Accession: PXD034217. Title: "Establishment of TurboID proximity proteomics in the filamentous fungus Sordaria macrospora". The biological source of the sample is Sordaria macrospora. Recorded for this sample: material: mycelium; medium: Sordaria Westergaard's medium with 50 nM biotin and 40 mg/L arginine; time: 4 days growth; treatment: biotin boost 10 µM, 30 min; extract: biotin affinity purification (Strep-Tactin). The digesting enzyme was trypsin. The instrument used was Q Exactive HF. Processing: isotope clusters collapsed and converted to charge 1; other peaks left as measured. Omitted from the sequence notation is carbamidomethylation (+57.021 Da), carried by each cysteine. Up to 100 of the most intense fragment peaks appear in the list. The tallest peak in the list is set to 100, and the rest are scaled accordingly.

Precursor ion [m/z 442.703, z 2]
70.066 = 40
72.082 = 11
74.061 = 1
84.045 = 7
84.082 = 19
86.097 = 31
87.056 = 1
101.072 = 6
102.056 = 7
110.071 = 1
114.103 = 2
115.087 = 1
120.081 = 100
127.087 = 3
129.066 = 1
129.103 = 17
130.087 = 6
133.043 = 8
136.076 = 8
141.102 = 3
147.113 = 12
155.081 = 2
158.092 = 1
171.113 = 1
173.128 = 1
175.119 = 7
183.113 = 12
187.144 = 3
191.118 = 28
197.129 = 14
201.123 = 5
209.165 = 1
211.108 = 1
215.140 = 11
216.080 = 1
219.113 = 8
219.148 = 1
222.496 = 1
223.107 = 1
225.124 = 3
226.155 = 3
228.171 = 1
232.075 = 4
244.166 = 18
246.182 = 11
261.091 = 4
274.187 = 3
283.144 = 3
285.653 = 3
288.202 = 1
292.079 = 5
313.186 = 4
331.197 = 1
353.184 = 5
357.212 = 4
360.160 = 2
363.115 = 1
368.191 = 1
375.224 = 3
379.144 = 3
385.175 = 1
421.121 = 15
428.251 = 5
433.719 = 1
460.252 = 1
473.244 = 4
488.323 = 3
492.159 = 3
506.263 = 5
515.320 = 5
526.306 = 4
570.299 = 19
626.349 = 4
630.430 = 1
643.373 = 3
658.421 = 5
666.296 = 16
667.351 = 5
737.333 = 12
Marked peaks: 147.113: y1 +K | 246.182: y2 +V | 375.224: y3 +E | 506.263: y4 +M | 666.296: y5 +C | 737.333: y6 +A | 219.113: b2 +FA | 379.144: b3 +C | 129.103: y1-H2O | 130.087: y1-NH3 | 228.171: y2-H2O | 357.212: y3-H2O | 191.118: a2 | 360.160: int. MEV | 363.115: int. ACM | 421.121: int. CME | 492.159: int. ACME | 72.082: imm. V | 84.045: imm. E-H2O | 84.082: imm. K-NH3 | 102.056: imm. E | 120.081: imm. F | 133.043: imm. C(cam)
Peptide: FACMEVK, confident
Molecular formula: C38H61N9O11S2
Calculated mass: 883.3932 Da
Explained intensity: 51%
Bonds covered: 6 of 6
Taxon: Sordaria macrospora
Neutral mass: 883.391 Da